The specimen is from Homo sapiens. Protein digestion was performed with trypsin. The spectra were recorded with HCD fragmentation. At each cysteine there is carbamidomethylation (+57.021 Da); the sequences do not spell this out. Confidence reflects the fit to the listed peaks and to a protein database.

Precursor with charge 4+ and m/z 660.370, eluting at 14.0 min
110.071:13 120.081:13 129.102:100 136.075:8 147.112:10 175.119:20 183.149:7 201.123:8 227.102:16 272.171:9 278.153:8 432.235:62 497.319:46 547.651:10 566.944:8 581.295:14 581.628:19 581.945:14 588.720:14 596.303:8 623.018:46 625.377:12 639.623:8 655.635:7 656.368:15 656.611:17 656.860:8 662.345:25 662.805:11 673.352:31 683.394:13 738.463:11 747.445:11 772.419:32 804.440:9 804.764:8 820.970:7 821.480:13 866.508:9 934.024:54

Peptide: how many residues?
It has 23 residues.

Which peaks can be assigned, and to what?
175.119 [y1 +R]; 272.171 [y2 +P]; 497.319 [y4 +PK]; 625.377 [y5 +Q]; 738.463 [y6 +L]; 683.394 [y11 2+]; 747.445 [y12 2+ +K]; 820.970 [y13 2+ +F]; 547.651 [y13 3+]; 934.024 [y15 2+ +PE]; 623.018 [y15 3+]; 804.440 [y21 3+]; 673.352 [b7]; 772.419 [b8 +V]; 227.102 [internal PE]; 120.081 [imm(F)]

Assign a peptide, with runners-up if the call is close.
* KVESTGAVPEFKEEKLQLQPKPR [0.99]

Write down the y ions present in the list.
y1, y2, y4, y5, y6, y11, y12, y13, y15 and y21.

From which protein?
Hydroxysteroid dehydrogenase-like protein 2 (HSDL2, Q6YN16), residues 284 to 306.

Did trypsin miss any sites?
n = 3; after K1, K12 and K15.

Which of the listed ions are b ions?
b7 and b8.